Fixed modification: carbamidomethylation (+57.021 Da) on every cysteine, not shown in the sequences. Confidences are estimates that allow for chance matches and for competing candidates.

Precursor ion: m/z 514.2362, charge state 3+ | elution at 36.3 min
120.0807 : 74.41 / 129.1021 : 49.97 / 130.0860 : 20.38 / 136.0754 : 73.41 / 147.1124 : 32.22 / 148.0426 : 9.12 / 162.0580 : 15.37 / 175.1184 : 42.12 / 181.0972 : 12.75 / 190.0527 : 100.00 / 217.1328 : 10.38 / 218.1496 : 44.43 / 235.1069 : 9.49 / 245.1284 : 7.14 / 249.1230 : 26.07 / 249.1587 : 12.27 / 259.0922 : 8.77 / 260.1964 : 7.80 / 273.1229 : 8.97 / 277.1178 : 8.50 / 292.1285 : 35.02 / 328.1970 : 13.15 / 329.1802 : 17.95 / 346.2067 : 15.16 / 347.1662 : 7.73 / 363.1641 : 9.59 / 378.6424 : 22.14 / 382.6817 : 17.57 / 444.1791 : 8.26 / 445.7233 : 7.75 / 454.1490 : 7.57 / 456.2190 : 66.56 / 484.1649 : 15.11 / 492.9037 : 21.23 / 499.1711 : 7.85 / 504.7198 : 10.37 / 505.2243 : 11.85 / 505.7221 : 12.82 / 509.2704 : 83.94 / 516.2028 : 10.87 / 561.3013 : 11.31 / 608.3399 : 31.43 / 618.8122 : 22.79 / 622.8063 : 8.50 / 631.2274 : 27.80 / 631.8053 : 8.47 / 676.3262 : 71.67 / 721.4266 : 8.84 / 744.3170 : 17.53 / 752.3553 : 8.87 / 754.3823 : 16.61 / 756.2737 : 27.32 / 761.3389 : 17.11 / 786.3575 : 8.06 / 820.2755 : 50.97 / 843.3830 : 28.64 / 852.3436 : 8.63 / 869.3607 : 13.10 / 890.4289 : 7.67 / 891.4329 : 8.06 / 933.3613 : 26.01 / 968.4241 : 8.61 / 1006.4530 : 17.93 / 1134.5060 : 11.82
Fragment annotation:
190.0527  b1
509.2704  y4
136.0754  imm. Y
676.3262  y11^2+
820.2755  b6
129.1021  y1-18
218.1496  y2
292.1285  int(YQ)
147.1124  y1
608.3399  y5
756.2737  b6-64
933.3613  b7
618.8122  y10^2+
492.9037  p-64^3+
130.0860  y1-17
329.1802  y3-17
162.0580  a1
346.2067  y3
328.1970  y3-18
869.3607  b7-64
561.3013  y9^2+
516.2028  int(DDRE)
363.1641  int(YQA)
721.4266  y6
968.4241  b8-64
Match: (+42.01)-M(+15.99)DDREDLVYQAK
Chance of being right: 0.99
Alternative assignments: nothing close
Modifications: acetylation on the N-terminus and oxidation on M1 | Formula: C64H101N17O25S | Calculated monoisotopic mass: 1539.6875 Da | Mass error: -0.5 ppm | Explained intensity: 56% | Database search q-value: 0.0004 | Protein match: 14-3-3 protein epsilon (Ywhae, P62259) | Protein positions: 1-12 | Residues the ladder does not order: R4-D6

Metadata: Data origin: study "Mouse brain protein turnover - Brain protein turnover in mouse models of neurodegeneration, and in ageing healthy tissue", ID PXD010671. Sample origin: Mus musculus. Conditions of this sample: medium: heavy lysine (13C6-lysine) diet. Proteolysis: trypsin. Instrument = Q Exactive; fragmentation = HCD.